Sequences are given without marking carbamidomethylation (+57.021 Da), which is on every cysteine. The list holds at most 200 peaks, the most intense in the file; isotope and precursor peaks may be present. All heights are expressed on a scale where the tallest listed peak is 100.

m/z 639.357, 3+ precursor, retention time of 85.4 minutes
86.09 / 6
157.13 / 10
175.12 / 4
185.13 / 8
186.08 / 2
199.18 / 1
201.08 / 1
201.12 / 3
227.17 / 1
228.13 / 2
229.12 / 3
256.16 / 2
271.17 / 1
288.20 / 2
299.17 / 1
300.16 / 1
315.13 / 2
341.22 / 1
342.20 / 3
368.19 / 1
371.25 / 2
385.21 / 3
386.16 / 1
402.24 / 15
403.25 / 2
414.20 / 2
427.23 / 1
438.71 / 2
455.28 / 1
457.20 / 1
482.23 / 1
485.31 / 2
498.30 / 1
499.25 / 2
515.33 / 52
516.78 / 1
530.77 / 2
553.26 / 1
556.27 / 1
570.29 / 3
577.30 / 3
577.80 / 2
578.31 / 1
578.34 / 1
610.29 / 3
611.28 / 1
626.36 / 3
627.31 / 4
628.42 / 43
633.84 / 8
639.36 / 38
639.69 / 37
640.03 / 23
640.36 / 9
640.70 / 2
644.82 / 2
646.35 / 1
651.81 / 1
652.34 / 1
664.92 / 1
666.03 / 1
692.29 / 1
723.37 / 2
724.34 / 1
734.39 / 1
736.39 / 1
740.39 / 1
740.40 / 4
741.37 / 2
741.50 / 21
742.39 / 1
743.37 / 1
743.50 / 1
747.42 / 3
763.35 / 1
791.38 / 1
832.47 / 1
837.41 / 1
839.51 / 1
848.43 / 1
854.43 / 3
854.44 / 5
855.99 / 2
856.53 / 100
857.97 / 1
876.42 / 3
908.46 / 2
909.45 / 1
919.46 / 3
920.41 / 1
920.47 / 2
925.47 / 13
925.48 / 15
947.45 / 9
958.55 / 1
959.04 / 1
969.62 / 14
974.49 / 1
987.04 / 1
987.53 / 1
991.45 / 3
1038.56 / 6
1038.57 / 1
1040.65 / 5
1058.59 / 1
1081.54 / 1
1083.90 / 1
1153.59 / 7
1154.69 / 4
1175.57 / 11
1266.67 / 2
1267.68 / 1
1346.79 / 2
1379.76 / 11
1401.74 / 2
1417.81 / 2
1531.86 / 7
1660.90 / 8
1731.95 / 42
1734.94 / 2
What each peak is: no ion series assigned
Call: unassigned
Precursor neutral mass: 1915.049 Da

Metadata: Source species: Cuniculiplasma divulgatum. Digestion enzyme: trypsin.